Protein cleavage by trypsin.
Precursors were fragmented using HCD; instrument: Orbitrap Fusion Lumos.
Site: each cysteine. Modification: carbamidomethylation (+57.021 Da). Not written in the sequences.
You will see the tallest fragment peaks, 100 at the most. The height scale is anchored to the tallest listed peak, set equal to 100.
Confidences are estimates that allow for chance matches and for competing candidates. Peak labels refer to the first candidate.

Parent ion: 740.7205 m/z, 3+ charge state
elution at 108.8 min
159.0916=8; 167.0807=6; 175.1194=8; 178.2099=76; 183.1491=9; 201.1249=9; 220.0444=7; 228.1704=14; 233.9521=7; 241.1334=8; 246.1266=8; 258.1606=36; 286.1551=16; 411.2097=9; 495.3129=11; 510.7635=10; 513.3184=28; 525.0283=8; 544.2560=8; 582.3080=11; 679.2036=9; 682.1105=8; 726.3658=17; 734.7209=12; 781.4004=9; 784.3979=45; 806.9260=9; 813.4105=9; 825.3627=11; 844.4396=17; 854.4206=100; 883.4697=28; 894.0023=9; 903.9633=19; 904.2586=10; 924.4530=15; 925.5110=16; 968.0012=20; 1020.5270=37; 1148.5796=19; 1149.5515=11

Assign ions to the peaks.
{"y(1) +R": 175.1194, "y(4) +PYF": 582.3080, "y(6) +TT": 784.3979, "y(7) +V": 883.4697, "y(8) +H": 1020.5270, "y(8)^2": 510.7635, "y(9) +Q": 1148.5796, "y(14)^2": 854.4206, "y(15)^2 +V": 903.9633, "y(16)^2 +K": 968.0012, "b(2) +WV": 286.1551, "b(4) +KV": 513.3184, "b(4)-H2O": 495.3129, "a(2)": 258.1606, "precursor-H2O^3": 734.7209, "int SL": 201.1249, "int VK": 228.1704, "Imm-W": 159.0916}

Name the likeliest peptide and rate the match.
WVKVPMMSLQHVTTPYFR (confidence 0.99)